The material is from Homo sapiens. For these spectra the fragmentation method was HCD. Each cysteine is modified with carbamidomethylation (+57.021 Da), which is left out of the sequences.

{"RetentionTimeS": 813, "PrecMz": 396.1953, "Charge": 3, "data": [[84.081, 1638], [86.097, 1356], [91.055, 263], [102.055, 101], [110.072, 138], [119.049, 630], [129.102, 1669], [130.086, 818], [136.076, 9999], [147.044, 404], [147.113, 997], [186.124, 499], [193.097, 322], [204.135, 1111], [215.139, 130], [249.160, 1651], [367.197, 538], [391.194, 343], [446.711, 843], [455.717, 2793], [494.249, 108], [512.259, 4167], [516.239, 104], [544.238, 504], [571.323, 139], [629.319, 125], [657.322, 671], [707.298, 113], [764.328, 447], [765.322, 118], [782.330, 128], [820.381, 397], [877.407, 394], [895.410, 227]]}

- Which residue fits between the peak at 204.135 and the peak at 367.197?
  They sit 163.062 apart, and that matches tyrosine (Y) (residue mass 163.063).

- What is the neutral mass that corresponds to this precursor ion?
  The value is 1185.564 Da, the product of (m/z − 1.00728) and 3.

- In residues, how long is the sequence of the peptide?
  9 residues in total.

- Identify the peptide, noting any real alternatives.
  - YLEREEYGK, 0.99

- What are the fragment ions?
  147.113 = y1, 204.135 = y2, 367.197 = y3, 391.194 = y6++, 455.717 = y7++, 512.259 = y8++, 820.381 = b6, 129.102 = y1-H2O, 130.086 = y1-NH3, 186.124 = y2-H2O, 446.711 = y7-H2O++, 249.160 = a2, 544.238 = internal EREE, 84.081 = imm(K-NH3), 86.097 = imm(L/I), 102.055 = imm(E), 136.076 = imm(Y)